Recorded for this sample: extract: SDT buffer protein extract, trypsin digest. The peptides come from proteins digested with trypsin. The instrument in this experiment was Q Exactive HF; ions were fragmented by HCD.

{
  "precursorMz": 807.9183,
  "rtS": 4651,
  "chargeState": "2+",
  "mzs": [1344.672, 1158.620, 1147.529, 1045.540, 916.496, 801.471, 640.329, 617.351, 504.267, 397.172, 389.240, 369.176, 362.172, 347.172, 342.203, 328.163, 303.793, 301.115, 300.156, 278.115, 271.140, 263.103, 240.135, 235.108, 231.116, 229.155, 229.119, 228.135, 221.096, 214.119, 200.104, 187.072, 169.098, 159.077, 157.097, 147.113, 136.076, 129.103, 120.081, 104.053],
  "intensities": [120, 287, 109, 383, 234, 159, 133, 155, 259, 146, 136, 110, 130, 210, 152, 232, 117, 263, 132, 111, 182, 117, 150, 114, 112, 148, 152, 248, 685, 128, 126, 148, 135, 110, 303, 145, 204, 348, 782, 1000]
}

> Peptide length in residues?
Number of residues: 14.

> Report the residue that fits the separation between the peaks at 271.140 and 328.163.
Observed 57.023, residue mass 57.021, matched to glycine (G).

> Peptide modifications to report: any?
Yep: carbamylation on the N-terminus.

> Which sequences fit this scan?
[Carbamyl]-LNGELEDALIDLEK, 0.85; else other, 0.15

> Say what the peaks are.
147.113 y1 +K, 389.240 y3 +LE, 504.267 y4 +D, 617.351 y5 +I, 801.471 y7 +AL, 916.496 y8 +D, 1045.540 y9 +E, 1158.620 y10 +L, 157.097 b1 +[Carbamyl]-L, 271.140 b2 +N, 328.163 b3 +G, 129.103 a1, 300.156 internal GEL, 301.115 internal NGE, 342.203 internal LID

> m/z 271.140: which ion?
That's b2 at m/z 271.140, in other words the first 2 residues (LN), charge 1+.

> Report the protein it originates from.
Myosin heavy chain, striated muscle-like isoform X1 (LOC116299520, A0A6P8IE54, Actinia tenebrosa), residues 1411 to 1424.

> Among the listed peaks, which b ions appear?
b1, b2 and b3.